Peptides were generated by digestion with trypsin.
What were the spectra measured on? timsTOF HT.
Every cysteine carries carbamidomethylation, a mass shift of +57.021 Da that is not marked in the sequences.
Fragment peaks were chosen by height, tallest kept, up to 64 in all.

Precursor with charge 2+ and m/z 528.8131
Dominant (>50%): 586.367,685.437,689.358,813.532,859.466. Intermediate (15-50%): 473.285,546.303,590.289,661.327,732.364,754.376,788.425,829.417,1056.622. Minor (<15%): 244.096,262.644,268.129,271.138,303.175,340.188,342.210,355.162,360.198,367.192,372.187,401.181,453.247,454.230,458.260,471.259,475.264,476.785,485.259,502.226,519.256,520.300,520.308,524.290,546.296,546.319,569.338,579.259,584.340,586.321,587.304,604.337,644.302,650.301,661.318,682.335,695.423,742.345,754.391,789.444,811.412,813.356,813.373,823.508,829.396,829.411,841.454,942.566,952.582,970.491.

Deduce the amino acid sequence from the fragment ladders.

The neutral mass of the precursor (m/z 528.8131, 2+) is 1055.612 Da.

Reading from the C-terminal end, the y series starts at water plus a proton (19.018):
y? 360.198: +341.180 = a gap that this step does not resolve
y? 473.285: +113.087 = L/I
y? 586.367: +113.082 = L/I
y? 685.437: +99.070 = V
y? 813.532: +128.095 = K
y? 942.566: +129.034 = E
Delta (MH+ - last y): 114.05 = N

b series, read from the N-terminus, beginning at a proton (1.007):
b2 244.096: +243.089 = a gap consistent with D + Q, or E + N, or G + W
b3 372.187: +128.091 = K
b4 471.259: +99.072 = V
b5 584.340: +113.081 = L/I

Together the steps give NEKVLL(341.180 Da), with each open stretch written as its mass. Mass does not tell L from I, so L stands for either.

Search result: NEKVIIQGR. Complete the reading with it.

341.180 = QGR (calculated 341.181)
Peptide mass: 1055.609 Da (calculated).

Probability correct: 99%
Marked peaks: 244.096 -> b2 | 355.162 -> b3-NH3 | 360.198 -> y3 | 372.187 -> b3 | 453.247 -> b4-H2O | 454.230 -> b4-NH3 | 471.259 -> b4 | 473.285 -> y4 | 520.300 -> prec-NH3++ | 569.338 -> y5-NH3 | 584.340 -> b5 | 586.367 -> y5 | 685.437 -> y6 | 813.532 -> y7 | 942.566 -> y8 | 1056.622 -> prec